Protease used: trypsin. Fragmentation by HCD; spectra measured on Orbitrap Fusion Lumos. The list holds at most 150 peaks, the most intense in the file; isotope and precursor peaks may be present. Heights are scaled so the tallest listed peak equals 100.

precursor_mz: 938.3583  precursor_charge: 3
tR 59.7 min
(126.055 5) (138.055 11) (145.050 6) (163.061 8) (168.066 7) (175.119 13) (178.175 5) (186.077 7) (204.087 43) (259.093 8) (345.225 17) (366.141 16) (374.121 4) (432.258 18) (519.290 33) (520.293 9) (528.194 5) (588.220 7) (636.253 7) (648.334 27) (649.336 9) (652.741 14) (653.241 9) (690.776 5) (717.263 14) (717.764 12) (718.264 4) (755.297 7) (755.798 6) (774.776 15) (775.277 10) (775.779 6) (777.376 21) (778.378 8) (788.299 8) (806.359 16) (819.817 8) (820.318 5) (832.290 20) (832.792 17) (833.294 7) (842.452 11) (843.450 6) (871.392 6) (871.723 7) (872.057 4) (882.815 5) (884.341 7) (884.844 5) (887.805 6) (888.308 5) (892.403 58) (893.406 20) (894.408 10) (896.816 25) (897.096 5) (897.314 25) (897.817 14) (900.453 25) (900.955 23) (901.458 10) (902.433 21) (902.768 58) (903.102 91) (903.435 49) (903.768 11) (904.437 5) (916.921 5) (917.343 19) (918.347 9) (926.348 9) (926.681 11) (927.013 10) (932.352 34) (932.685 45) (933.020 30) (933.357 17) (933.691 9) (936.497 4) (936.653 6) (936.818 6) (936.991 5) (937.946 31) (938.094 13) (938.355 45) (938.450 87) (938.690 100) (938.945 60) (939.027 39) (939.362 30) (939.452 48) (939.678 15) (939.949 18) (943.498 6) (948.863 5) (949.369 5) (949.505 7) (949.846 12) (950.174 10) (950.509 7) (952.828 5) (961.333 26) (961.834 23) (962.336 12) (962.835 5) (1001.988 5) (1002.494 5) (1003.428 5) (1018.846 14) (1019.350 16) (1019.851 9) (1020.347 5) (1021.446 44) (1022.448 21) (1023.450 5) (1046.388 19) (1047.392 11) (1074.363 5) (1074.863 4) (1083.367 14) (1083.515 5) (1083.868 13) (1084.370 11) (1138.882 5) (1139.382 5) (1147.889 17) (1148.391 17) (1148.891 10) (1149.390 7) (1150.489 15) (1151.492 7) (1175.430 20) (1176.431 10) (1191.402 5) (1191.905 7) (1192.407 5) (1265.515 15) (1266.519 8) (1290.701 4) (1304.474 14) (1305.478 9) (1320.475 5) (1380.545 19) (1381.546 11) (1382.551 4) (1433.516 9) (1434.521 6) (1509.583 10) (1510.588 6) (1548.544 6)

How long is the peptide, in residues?
Length: 23 residues.

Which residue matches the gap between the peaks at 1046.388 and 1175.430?
The two peaks differ by 129.042; this matches glutamate (E), residue mass 129.043.

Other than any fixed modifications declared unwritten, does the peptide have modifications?
No modification to report.

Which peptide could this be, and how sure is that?
FDHDSWEEEEEDDEEDEESSGLR 99%

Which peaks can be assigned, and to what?
175.119: y1+, 345.225: y3+, 432.258: y4+, 519.290: y5+, 648.334: y6+, 777.376: y7+, 892.403: y8+, 1021.446: y9+, 1150.489: y10+, 1265.515: y11+, 1380.545: y12+, 690.776: y12++, 1509.583: y13+, 755.297: y13++, 819.817: y14++, 884.341: y15++, 948.863: y16++, 788.299: b6+, 917.343: b7+, 1046.388: b8+, 1175.430: b9+, 588.220: b9++, 1304.474: b10+, 652.741: b10++, 1433.516: b11+, 717.263: b11++, 1548.544: b12+, 774.776: b12++, 832.290: b13++, 896.816: b14++, 961.333: b15++, 1018.846: b16++, 1083.367: b17++, 1147.889: b18++, 1191.402: b19++, 1003.428: y9-H2O+, 887.805: b14-H2O++, 1074.363: b17-H2O++, 1138.882: b18-H2O++, 932.352: precursor-H2O+++, 938.355: precursor+++, 259.093: int. EE, 374.121: int. EED, 520.293: y5+ 13C, 649.336: y6+ 13C, 653.241: b10++ 13C, 717.764: b11++ 13C, 718.264: b11++ 13C2, 755.798: y13++ 13C, 775.277: b12++ 13C, 775.779: b12++ 13C2, 778.378: y7+ 13C, 820.318: y14++ 13C, 832.792: b13++ 13C, 833.294: b13++ 13C2, 884.844: y15++ 13C, 888.308: b14-H2O++ 13C, 893.406: y8+ 13C, 894.408: y8+ 13C2, 897.314: b14++ 13C, 897.817: b14++ 13C2, 918.347: b7+ 13C, 932.685: precursor-H2O+++ 13C, 933.020: precursor-H2O+++ 13C2, 933.357: precursor-H2O+++ 13C3, 938.690: precursor+++ 13C, 939.027: precursor+++ 13C2, 939.362: precursor+++ 13C3, 949.369: y16++ 13C, 961.834: b15++ 13C, 962.336: b15++ 13C2, 962.835: b15++ 13C3, 1019.350: b16++ 13C, 1019.851: b16++ 13C2, 1020.347: b16++ 13C3, 1022.448: y9+ 13C, 1023.450: y9+ 13C2, 1047.392: b8+ 13C, 1074.863: b17-H2O++ 13C, 1083.868: b17++ 13C, 1084.370: b17++ 13C2, 1139.382: b18-H2O++ 13C, 1148.391: b18++ 13C, 1148.891: b18++ 13C2, 1149.390: b18++ 13C3, 1151.492: y10+ 13C, 1176.431: b9+ 13C, 1191.905: b19++ 13C, 1192.407: b19++ 13C2, 1266.519: y11+ 13C, 1305.478: b10+ 13C, 1381.546: y12+ 13C, 1382.551: y12+ 13C2, 1434.521: b11+ 13C, 1510.588: y13+ 13C

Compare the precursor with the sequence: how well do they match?
Expected m/z 938.3533; deviation +5.4 ppm.

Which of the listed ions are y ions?
y1, y3, y4, y5, y6, y7, y8, y9, y10, y11, y12, y13, y14, y15 and y16.

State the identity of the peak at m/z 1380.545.
At m/z 1380.545: y12+, corresponding to the last 12 residues (DDEEDEESSGLR), charge 1+.